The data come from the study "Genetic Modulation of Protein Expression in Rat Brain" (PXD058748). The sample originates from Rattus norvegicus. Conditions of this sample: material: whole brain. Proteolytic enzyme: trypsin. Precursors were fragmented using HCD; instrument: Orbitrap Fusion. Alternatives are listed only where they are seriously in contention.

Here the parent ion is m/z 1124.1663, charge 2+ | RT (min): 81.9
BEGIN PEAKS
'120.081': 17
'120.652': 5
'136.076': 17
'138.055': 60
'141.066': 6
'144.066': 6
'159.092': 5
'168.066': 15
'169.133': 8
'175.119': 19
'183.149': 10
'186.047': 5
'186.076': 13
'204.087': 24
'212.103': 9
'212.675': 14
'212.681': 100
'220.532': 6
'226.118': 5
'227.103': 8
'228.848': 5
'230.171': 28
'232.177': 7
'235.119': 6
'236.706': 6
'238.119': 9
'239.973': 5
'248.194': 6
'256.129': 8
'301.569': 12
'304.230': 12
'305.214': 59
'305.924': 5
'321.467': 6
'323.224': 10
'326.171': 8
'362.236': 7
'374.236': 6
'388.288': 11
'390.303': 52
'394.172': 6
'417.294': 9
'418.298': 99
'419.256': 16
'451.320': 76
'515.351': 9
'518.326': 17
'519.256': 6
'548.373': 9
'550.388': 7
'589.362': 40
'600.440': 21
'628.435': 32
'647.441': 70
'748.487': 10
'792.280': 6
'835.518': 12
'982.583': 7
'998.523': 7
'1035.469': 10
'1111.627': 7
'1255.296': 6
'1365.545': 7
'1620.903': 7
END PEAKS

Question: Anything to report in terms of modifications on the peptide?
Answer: Yes, a TMTpro tag on the N-terminus and a TMTpro tag on K16.

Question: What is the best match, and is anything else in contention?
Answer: {"(tmtpro)-LPLPGTGPVEFSTPVK(tmtpro)": "confident"}

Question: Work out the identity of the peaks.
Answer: {"y(1)": 451.320, "y(2)": 550.388, "y(3)": 647.441, "y(4)": 748.487, "y(5)": 835.518, "y(6)": 982.583, "y(7)": 1111.627, "b(1)": 418.298, "b(2)": 515.351, "b(3)": 628.435, "a(1)": 390.303, "a(3)": 600.440, "internal PGT-18": 238.119, "internal PGT": 256.129, "internal PVE": 326.171, "F immonium": 120.081, "whole tag": 305.214}

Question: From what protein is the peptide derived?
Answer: Sterol regulatory element-binding protein cleavage-activating protein (Scap, A2RRU4), residues 47 to 62 (not unique: other genes encoding it, 1).